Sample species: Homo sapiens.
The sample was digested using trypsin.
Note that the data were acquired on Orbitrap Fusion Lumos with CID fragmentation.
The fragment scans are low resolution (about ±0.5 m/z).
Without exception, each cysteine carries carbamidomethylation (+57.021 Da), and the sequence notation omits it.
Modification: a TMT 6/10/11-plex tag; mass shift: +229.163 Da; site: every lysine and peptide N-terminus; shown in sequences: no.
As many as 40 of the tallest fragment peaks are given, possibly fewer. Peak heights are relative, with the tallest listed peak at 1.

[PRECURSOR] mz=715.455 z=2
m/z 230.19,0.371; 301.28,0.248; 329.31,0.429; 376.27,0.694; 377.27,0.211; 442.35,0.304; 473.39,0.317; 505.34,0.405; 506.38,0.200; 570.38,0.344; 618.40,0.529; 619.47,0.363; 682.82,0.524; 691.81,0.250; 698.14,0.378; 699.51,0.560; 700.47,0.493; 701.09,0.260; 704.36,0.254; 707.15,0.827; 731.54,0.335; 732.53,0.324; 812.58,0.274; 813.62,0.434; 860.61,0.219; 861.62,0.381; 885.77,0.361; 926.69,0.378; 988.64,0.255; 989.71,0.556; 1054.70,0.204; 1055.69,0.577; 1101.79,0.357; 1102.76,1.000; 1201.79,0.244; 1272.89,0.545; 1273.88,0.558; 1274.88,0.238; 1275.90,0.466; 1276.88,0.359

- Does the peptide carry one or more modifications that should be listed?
  No, nothing to report.

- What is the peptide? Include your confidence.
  {"VLQEILEK": "99%"}

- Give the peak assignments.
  {"a(1)": 301.28, "b(1)": 329.31, "y(1)": 376.27, "y(1) 13C": 377.27, "b(2)": 442.35, "y(2)": 505.34, "b(3)": 570.38, "y(3)": 618.40, "b(4)": 699.51, "y(4)": 731.54, "b(5)": 812.58, "y(5)": 860.61, "y(6)": 988.64, "b(7)": 1054.70, "y(7)": 1101.79}